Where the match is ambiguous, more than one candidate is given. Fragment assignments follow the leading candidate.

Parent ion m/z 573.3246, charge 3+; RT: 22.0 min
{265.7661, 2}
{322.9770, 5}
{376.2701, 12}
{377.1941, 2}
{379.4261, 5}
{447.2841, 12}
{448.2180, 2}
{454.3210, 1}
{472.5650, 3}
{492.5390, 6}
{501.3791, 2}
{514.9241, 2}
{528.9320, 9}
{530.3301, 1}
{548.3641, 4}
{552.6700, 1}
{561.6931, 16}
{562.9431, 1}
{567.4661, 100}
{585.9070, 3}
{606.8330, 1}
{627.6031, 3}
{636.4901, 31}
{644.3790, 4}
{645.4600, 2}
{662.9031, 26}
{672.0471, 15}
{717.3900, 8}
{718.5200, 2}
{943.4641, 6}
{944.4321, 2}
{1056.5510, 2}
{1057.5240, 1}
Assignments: y1 +K[TMT6plex] 376.2701; y3 +TA 548.3641; b4 717.3900; b6 +PE 943.4641; b7 +I 1056.5510; y3-H2O 530.3301; y4-H2O 644.3790
Matches: {"[TMT6plex]-MENLPEINTAK[TMT6plex]": "90%"}
Calculated mass: 1716.9486 Da
Mass error: +2.0 ppm
Backbone bonds with an ion: 5 of 10
Taxon: Homo sapiens
Precursor neutral mass: 1716.952 Da
Stretches of unproven order: M1-L4, P5-E6, T9-A10

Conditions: The sample analysed here came from Homo sapiens. Conditions of this sample: material: cell line lysate. Digested with trypsin. Fragmentation by CID; spectra measured on Orbitrap Fusion.